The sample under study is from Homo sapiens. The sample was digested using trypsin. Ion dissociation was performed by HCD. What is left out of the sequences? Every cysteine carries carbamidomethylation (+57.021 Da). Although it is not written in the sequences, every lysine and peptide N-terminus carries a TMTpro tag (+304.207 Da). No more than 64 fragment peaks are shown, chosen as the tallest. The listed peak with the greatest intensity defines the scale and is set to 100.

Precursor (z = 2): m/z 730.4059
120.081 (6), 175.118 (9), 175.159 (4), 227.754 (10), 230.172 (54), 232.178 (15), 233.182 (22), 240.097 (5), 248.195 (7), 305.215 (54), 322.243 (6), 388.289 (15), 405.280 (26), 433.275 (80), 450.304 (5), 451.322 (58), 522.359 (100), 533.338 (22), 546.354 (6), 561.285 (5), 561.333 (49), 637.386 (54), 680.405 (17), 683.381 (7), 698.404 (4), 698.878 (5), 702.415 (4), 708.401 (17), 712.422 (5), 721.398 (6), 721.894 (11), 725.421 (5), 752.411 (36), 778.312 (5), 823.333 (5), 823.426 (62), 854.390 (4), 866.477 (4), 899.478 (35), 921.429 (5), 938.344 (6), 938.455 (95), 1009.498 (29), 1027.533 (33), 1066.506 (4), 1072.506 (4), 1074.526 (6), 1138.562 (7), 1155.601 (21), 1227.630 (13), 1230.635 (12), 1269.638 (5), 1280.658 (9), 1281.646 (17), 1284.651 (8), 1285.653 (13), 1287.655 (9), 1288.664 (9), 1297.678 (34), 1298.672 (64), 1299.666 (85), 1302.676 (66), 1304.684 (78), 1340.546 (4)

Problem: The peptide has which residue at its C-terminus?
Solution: The residue is lysine (K).

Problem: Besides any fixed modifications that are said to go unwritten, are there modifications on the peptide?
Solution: No modification to report.

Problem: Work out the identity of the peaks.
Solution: y1 +K = 451.322 | y2 +A = 522.359 | y3 +D = 637.386 | y4 +D = 752.411 | y5 +F = 899.478 | y6 +Q = 1027.533 | b1 +Q = 433.275 | b2 +Q = 561.333 | b3 +F = 708.401 | b4 +D = 823.426 | b5 +D = 938.455 | b6 +A = 1009.498 | b5-NH3 = 921.429 | a1 = 405.280 | a2 = 533.338 | a3 = 680.405 | precursor-H2O 2+ = 721.398 | precursor-NH3 2+ = 721.894 | imm. F = 120.081 | whole tag = 305.215

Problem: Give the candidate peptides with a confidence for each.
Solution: {"QQFDDAK": 0.99}

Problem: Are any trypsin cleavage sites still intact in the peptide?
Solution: No site was missed.

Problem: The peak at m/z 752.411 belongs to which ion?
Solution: Peak at m/z 752.411, assigned y4: the last 4 residues (DDAK), charge 1+.

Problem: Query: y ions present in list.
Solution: y1, y2, y3, y4, y5 and y6.

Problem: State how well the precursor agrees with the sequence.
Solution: The computed m/z is 730.4055; the error is therefore +0.6 ppm.